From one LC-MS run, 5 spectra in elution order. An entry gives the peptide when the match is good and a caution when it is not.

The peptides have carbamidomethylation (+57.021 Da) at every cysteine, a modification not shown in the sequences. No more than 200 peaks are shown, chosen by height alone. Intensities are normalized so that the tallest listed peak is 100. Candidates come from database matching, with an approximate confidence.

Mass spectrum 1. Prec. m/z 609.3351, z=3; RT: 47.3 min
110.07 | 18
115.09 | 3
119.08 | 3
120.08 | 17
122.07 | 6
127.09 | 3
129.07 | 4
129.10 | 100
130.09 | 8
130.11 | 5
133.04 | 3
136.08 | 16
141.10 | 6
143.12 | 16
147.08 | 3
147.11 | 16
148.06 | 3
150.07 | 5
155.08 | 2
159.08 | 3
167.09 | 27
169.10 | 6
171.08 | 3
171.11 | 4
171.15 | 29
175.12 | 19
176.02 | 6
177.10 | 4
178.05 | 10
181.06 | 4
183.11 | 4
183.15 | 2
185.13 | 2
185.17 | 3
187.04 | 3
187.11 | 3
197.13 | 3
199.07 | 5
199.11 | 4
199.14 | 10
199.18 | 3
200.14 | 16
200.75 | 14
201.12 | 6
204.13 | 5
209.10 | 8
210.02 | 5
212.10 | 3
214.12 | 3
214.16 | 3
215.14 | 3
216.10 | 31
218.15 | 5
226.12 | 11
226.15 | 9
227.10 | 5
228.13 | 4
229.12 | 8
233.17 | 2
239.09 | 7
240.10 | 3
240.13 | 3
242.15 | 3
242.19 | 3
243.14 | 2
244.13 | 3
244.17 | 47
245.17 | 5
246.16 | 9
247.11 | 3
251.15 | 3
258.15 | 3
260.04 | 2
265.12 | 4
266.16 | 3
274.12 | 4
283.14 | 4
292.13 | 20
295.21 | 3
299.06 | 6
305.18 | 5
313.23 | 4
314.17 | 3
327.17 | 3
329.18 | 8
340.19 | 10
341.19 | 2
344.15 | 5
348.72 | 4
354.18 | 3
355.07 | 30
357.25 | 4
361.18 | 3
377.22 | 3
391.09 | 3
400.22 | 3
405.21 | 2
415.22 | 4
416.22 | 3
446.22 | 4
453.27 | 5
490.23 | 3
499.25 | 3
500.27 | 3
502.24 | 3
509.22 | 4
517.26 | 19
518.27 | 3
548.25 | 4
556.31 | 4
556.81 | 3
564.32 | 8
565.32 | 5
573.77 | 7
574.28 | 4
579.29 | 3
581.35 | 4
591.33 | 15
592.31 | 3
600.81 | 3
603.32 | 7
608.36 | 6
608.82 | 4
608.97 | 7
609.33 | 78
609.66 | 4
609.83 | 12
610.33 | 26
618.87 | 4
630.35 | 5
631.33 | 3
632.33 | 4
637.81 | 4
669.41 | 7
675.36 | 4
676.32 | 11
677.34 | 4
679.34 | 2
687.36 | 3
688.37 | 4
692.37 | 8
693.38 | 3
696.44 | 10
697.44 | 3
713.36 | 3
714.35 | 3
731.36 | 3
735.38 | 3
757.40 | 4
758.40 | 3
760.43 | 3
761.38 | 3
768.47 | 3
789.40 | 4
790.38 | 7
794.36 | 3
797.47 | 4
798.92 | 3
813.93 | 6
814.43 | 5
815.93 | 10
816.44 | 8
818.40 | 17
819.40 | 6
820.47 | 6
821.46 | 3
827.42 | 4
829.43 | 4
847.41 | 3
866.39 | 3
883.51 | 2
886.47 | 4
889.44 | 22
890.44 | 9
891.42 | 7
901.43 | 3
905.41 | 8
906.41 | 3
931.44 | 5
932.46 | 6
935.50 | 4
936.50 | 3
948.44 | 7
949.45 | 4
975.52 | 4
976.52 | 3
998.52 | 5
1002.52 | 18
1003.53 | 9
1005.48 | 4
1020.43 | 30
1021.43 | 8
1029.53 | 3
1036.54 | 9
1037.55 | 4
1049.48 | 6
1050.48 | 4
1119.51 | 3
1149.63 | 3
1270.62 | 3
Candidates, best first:
- AKIDEETNKTPEIIPK [strong]
Theoretical neutral mass: 1824.9833 Da | Intensity explained: 19% | Bond coverage: 8 of 15 | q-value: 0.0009 | Protein match: Nucleosome assembly protein NAP-1 (GEV33_010824, A0A8J6HDA7)
Fragment ions:
147.11	y1
244.17	y2
357.25	y3
696.44	y6
348.72	y6 2+
797.47	y7
757.40	y13 2+
813.93	y14 2+
200.14	b2
313.23	b3
901.43	b8
1029.53	b9
735.38	b13 2+
129.10	y1-H2O
130.09	y1-NH3
226.15	y2-H2O
183.11	b2-NH3
295.21	b3-H2O
130.11	y1-H2O isotope
245.17	y2 isotope
697.44	y6 isotope
814.43	y14 2+ isotope
Further peaks fit a co-eluting peptide: VVDDCLPDSAK [z=2] - b2 199.14, y2 218.15, y3 305.18, b3 314.17, y5 517.26, y6 630.35, y7 790.38, y8 905.41, y9 1020.43

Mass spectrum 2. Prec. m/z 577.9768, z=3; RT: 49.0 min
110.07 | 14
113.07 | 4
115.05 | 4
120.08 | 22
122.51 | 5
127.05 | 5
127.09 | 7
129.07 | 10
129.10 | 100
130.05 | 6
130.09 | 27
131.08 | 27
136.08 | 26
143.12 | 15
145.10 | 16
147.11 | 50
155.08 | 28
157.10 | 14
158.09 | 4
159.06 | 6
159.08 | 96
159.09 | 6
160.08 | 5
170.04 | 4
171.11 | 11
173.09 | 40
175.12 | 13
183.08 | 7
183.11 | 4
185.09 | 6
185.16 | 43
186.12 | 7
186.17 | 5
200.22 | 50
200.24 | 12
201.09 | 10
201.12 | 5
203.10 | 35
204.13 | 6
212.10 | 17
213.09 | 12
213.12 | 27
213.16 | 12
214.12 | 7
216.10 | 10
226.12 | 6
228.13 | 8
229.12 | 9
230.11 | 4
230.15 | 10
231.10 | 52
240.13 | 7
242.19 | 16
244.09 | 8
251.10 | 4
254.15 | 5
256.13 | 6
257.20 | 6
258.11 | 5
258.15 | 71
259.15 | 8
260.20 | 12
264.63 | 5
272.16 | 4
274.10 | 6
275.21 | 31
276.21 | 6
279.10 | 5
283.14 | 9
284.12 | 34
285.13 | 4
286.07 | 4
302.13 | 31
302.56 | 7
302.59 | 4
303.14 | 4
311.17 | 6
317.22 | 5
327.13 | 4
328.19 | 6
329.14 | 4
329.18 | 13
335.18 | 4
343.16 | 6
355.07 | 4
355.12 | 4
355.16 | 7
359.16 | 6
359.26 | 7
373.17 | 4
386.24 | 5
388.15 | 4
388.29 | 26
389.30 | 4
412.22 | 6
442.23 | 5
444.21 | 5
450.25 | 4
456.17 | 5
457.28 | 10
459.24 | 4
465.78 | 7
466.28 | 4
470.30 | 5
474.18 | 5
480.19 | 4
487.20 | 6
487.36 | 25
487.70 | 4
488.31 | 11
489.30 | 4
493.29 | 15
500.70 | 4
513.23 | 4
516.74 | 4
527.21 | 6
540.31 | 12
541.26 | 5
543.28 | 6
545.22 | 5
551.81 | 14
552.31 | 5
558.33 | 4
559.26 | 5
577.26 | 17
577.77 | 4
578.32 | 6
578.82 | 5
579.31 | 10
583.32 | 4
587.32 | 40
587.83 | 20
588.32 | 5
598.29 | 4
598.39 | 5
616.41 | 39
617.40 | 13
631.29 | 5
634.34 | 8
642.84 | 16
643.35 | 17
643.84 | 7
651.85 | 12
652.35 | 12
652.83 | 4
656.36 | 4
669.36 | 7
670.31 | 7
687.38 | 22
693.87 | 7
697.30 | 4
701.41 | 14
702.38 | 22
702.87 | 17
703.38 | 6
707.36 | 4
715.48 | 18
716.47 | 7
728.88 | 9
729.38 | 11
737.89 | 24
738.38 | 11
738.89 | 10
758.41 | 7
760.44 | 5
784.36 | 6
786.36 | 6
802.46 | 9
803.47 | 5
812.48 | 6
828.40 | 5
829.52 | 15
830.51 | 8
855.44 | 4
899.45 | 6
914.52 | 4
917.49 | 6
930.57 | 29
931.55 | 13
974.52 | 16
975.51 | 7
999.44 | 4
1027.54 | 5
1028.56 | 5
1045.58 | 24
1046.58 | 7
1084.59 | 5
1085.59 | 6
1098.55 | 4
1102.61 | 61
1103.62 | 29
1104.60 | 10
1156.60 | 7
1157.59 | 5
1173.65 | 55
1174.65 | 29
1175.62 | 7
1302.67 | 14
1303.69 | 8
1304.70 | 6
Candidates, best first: unidentified

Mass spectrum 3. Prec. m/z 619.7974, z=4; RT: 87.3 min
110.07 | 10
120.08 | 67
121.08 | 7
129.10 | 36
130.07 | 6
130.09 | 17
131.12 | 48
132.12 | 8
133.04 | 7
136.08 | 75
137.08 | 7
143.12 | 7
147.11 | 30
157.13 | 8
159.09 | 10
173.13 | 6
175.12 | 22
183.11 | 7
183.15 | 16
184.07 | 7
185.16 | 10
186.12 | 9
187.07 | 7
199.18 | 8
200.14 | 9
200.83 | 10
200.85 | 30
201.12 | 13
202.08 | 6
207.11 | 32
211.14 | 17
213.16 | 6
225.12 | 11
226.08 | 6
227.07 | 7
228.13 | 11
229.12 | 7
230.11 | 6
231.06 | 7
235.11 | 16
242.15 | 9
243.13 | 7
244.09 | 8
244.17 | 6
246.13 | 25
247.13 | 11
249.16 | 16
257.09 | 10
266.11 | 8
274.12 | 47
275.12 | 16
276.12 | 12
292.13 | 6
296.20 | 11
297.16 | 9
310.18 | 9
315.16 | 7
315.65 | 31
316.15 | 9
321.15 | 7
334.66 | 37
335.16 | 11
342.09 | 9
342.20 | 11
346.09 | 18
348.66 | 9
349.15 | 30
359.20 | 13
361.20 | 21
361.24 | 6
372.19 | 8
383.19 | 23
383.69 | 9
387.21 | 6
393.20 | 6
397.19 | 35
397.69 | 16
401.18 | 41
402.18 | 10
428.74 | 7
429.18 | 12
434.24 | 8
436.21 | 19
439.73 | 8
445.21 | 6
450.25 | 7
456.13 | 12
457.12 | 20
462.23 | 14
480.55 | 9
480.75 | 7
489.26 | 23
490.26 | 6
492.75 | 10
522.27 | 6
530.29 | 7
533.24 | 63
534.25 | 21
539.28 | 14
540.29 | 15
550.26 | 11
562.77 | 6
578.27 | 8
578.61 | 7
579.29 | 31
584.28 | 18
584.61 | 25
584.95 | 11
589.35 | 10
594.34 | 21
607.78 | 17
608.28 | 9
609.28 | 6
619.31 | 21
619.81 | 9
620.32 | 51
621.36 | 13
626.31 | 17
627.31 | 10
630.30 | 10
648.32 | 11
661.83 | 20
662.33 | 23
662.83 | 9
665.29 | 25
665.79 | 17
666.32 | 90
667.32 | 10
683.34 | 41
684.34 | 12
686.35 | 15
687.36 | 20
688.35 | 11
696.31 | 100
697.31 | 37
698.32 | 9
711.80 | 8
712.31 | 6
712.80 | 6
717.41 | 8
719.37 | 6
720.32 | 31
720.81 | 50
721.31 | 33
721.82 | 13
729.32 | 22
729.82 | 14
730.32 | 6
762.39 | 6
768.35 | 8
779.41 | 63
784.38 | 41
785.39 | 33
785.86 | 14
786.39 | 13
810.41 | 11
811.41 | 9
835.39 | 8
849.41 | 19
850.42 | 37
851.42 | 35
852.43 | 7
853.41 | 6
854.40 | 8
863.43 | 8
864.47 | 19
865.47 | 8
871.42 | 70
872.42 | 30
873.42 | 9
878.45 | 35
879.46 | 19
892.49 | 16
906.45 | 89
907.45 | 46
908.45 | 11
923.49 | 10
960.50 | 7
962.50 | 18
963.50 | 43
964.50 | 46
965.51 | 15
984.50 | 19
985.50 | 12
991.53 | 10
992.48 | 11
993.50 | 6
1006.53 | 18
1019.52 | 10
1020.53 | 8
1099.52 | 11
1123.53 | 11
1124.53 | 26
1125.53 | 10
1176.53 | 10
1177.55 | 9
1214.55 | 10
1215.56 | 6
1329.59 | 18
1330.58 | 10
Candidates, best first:
- FRNDYPLIQDDDLSTGHQWR [very strong]
Theoretical neutral mass: 2475.1567 Da | Intensity explained: 47% | Bond coverage: 16 of 19 | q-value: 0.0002 | Protein match: Vitellogenin domain-containing protein (GEV33_012923, A0A8J6H863)
Fragment ions:
175.12	y1
361.20	y2
489.26	y3
626.31	y4
683.34	y5
784.38	y6
871.42	y7
436.21	y7 2+
984.50	y8
492.75	y8 2+
1099.52	y9
550.26	y9 2+
1214.55	y10
607.78	y10 2+
1329.59	y11
665.29	y11 2+
729.32	y12 2+
785.86	y13 2+
533.24	b4
696.31	b5
348.66	b5 2+
397.19	b6 2+
906.45	b7
1019.52	b8
666.32	y5-NH3
853.41	y7-H2O
854.40	y7-NH3
720.32	y12-H2O 2+
720.81	y12-NH3 2+
445.21	b7-NH3 2+
878.45	a7
991.53	a8
173.13	internal-LS-CO
183.11	internal-LS-H2O
183.15	internal-PL-CO
201.12	internal-LS
211.14	internal-PL
229.12	internal-DL
231.06	internal-DD
242.15	internal-IQ
244.09	internal-QD
346.09	internal-DDD
110.07	imm H
120.08	imm F
136.08	imm Y
159.09	imm W
121.08	imm F isotope
137.08	imm Y isotope
397.69	b6 2+ isotope
490.26	y3 isotope
534.25	b4 isotope
608.28	y10 2+ isotope
627.31	y4 isotope
665.79	y11 2+ isotope
667.32	y5-NH3 isotope
684.34	y5 isotope
697.31	b5 isotope
698.32	b5 2nd isotope
721.31	y12-NH3 2+ isotope
721.82	y12-NH3 2+ 2nd isotope
729.82	y12 2+ isotope
730.32	y12 2+ 2nd isotope
785.39	y6 isotope
872.42	y7 isotope
873.42	y7 2nd isotope
879.46	a7 isotope
907.45	b7 isotope
908.45	b7 2nd isotope
985.50	y8 isotope
1020.53	b8 isotope
1330.58	y11 isotope

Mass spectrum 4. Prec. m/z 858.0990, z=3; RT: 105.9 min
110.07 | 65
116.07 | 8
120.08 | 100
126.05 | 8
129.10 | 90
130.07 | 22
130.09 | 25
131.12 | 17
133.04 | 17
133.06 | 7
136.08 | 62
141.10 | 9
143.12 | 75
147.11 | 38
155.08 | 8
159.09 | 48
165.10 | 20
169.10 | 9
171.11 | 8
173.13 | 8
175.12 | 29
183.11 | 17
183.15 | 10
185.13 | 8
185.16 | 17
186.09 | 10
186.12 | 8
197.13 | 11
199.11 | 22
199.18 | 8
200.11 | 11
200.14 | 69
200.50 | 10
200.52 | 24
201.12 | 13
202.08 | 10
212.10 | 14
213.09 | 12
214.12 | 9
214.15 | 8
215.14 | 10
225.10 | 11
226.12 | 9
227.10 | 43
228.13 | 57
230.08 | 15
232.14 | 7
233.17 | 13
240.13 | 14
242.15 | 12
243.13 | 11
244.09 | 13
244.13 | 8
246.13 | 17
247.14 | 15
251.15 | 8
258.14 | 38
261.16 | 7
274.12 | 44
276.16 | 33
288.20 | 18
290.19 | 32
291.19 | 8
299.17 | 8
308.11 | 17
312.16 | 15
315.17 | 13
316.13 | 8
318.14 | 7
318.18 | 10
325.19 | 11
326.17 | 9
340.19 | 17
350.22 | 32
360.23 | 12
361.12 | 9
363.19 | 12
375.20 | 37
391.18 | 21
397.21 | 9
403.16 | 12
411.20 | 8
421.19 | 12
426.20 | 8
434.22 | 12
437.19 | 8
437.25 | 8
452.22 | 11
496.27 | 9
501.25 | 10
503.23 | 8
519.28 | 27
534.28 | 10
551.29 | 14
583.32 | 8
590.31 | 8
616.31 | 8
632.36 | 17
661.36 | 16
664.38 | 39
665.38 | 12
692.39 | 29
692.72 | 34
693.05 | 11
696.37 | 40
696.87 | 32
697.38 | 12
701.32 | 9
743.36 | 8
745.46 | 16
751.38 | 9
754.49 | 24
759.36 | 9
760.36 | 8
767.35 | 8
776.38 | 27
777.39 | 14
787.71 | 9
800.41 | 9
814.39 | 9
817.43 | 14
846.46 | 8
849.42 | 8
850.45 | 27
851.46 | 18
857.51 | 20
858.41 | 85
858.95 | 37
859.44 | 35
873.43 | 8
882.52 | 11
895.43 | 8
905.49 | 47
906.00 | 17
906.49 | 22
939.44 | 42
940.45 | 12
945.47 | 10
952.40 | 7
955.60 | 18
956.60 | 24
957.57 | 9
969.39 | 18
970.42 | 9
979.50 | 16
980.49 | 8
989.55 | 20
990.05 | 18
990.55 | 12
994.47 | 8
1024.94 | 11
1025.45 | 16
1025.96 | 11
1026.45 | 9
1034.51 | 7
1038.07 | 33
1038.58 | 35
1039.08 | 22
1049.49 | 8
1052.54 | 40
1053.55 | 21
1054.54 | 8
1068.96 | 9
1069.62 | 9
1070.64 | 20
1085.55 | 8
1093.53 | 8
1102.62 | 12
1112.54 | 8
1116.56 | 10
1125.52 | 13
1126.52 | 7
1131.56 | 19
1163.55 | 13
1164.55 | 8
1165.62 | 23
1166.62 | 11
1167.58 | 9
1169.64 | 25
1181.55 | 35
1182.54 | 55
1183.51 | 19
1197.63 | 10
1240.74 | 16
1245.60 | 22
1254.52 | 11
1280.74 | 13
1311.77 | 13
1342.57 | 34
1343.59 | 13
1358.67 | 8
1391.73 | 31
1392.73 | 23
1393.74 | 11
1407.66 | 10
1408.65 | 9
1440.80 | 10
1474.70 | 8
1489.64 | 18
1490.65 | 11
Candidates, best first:
- VIHSNLWESDPELFCLIKDEK [very strong]
Theoretical neutral mass: 2571.2679 Da | Intensity explained: 32% | Bond coverage: 16 of 20 | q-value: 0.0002 | Protein match: Serine hydroxymethyltransferase (GEV33_010343, A0A8J6HE58)
Fragment ions:
147.11	y1
276.16	y2
391.18	y3
519.28	y4
632.36	y5
745.46	y6
905.49	y7
1052.54	y8
1165.62	y9
583.32	y9 2+
1391.73	y11
696.37	y11 2+
350.22	b3
437.25	b4
551.29	b5
664.38	b6
850.45	b7
979.50	b8
1181.55	b10
1407.66	b12
129.10	y1-H2O
130.09	y1-NH3
258.14	y2-H2O
1163.55	b10-H2O
185.16	a2
315.17	internal-SNL
340.19	internal-PEL
403.16	internal-WES
421.19	internal-LFC
452.22	internal-IHSN
110.07	imm H
120.08	imm F
133.04	imm C(cam)
159.09	imm W
665.38	b6 isotope
696.87	y11 2+ isotope
851.46	b7 isotope
906.49	y7 isotope
1053.55	y8 isotope
1054.54	y8 2nd isotope
1164.55	b10-H2O isotope
1166.62	y9 isotope
1392.73	y11 isotope
1393.74	y11 2nd isotope
Further peaks fit a co-eluting peptide: NLFCGWYDANLSEK [z=2] - b2 228.13, y3 363.19, b3 375.20, y7 776.38, y8 939.44, y9 1125.52, y10 1182.54, y11 1342.57, y12 1489.64

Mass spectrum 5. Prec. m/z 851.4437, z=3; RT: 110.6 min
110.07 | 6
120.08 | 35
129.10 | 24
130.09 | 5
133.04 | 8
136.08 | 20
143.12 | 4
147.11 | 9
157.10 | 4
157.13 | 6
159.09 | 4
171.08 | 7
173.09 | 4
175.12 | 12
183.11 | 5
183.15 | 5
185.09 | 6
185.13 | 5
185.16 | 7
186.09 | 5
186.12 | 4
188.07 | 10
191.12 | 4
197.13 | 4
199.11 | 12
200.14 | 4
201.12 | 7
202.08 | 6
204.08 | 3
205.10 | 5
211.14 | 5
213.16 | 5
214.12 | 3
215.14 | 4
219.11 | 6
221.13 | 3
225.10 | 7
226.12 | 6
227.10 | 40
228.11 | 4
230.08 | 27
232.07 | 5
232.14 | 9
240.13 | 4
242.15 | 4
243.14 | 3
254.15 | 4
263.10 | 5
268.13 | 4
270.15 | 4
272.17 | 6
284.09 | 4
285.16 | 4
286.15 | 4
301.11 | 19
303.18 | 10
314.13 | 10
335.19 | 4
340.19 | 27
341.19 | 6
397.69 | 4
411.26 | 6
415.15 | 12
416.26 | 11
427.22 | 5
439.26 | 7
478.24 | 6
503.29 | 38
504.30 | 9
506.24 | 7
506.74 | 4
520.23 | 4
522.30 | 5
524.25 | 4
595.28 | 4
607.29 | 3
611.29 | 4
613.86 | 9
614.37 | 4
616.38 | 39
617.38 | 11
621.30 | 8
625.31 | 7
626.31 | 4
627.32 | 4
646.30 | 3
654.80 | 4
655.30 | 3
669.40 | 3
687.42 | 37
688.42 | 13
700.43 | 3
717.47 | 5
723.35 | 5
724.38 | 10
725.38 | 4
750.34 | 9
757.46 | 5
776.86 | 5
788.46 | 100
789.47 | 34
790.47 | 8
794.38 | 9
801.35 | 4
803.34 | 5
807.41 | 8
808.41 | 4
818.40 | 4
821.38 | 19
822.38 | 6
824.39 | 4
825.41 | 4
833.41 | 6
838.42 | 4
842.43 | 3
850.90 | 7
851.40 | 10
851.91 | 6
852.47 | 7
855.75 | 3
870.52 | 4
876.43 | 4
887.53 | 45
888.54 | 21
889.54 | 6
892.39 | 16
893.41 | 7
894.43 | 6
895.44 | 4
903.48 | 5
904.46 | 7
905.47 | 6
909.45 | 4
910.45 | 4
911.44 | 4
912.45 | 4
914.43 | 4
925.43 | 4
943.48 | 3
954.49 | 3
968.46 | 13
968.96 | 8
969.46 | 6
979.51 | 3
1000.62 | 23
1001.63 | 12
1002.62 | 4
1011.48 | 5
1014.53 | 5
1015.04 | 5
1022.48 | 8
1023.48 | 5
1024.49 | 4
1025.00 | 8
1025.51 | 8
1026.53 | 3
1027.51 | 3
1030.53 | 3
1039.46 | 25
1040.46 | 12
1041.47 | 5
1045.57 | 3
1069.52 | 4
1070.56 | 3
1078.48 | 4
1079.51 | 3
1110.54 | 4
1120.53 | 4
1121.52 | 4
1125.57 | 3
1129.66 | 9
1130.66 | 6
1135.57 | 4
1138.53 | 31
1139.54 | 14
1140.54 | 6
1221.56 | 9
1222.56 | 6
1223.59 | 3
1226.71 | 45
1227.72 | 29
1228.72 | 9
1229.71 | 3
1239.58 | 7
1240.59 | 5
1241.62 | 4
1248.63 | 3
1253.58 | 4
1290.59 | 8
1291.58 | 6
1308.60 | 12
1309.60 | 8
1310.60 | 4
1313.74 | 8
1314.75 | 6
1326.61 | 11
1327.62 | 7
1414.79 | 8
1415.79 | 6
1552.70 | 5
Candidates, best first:
- NDANPATHAFVTSPELVTALSIAGR [very strong]
Theoretical neutral mass: 2551.3031 Da | Intensity explained: 65% | Bond coverage: 19 of 24 | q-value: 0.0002 | Protein match: Citrate hydro-lyase (GEV33_003536, A0A8J6HPP6)
Fragment ions:
175.12	y1
232.14	y2
303.18	y3
416.26	y4
503.29	y5
616.38	y6
687.42	y7
788.46	y8
887.53	y9
1000.62	y10
1129.66	y11
1226.71	y12
613.86	y12 2+
1313.74	y13
1414.79	y14
230.08	b2
301.11	b3
415.15	b4
892.39	b9
1039.46	b10
520.23	b10 2+
1138.53	b11
1239.58	b12
1326.61	b13
1552.70	b15
776.86	b15 2+
833.41	b16 2+
1125.57	b22 2+
284.09	b3-NH3
803.34	b8-H2O
1120.53	b11-H2O
1221.56	b12-H2O
611.29	b12-H2O 2+
1308.60	b13-H2O
654.80	b13-H2O 2+
824.39	b16-H2O 2+
202.08	a2
157.10	internal-SP-CO
157.13	internal-AL-CO
173.09	internal-AT
183.11	internal-VT-H2O
185.09	internal-SP
185.13	internal-AL
185.16	internal-LV-CO
186.09	internal-AN
191.12	internal-AF-CO
199.11	internal-PE-CO
201.12	internal-VT
213.16	internal-LV
215.14	internal-EL-CO
219.11	internal-AF
227.10	internal-PE
242.15	internal-IAG
243.14	internal-EL
270.15	internal-PAT
314.13	internal-SPE
340.19	internal-PEL
427.22	internal-SPEL
478.24	internal-PATHA
625.31	internal-PATHAF
110.07	imm H
120.08	imm F
228.11	internal-PE isotope
341.19	internal-PEL isotope
504.30	y5 isotope
617.38	y6 isotope
626.31	internal-PATHAF isotope
655.30	b13-H2O 2+ isotope
688.42	y7 isotope
789.47	y8 isotope
790.47	y8 2nd isotope
888.54	y9 isotope
889.54	y9 2nd isotope
1001.63	y10 isotope
1040.46	b10 isotope
1041.47	b10 2nd isotope
1130.66	y11 isotope
1139.54	b11 isotope
1140.54	b11 2nd isotope
1222.56	b12-H2O isotope
1227.72	y12 isotope
1228.72	y12 2nd isotope
1240.59	b12 isotope
1309.60	b13-H2O isotope
1310.60	b13-H2O 2nd isotope
1314.75	y13 isotope
1327.62	b13 isotope
1415.79	y14 isotope

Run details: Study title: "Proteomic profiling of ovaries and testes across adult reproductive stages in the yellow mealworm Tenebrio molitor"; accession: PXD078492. The biological material was derived from Tenebrio molitor. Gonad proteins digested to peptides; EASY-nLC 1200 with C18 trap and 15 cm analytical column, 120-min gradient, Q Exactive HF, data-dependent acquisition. Experimental condition: material: ovary; time: 1 days post-eclosion. Digest: trypsin. Measured on Q Exactive HF (HCD).